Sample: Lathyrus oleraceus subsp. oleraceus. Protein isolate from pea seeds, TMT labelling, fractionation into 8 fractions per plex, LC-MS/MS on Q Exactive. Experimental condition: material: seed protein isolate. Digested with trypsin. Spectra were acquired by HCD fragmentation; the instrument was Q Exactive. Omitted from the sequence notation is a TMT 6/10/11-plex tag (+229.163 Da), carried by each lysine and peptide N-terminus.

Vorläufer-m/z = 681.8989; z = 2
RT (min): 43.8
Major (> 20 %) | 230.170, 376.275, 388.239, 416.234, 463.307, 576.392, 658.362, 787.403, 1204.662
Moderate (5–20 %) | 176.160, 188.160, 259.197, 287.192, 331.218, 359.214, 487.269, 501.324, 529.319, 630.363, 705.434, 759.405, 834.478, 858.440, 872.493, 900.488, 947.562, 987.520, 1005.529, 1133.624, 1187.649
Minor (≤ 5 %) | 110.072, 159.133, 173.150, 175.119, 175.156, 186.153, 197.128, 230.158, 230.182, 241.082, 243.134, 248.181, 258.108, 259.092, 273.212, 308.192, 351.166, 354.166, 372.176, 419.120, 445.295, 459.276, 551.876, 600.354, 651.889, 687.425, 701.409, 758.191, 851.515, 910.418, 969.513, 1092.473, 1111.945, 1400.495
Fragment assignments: 376.275 y1; 463.307 y2; 576.392 y3; 705.434 y4; 834.478 y5; 947.562 y6; 287.192 b1; 416.234 b2; 529.319 b3; 658.362 b4; 787.403 b5; 900.488 b6; 987.520 b7; 445.295 y2-H2O; 687.425 y4-H2O; 969.513 b7-H2O; 259.197 a1; 388.239 a2; 501.324 a3; 630.363 a4; 759.405 a5; 872.493 a6; 241.082 int. EE-H2O; 243.134 int. Q(+0.98)I; 259.092 int. EE; 354.166 int. Q(+0.98)IE-H2O; 372.176 int. Q(+0.98)IE; 230.170 whole tag
Top hit: GQ(+0.98)IEELSK (prob. 99%)
Elemental formula: C54[13C]8H105N11[15N]2O20; Error: +1.8 ppm; Intensity explained: 74%; Cleavages seen: 7 of 7; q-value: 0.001; Observed mass: 1361.783 Da; Stretches of unproven order: none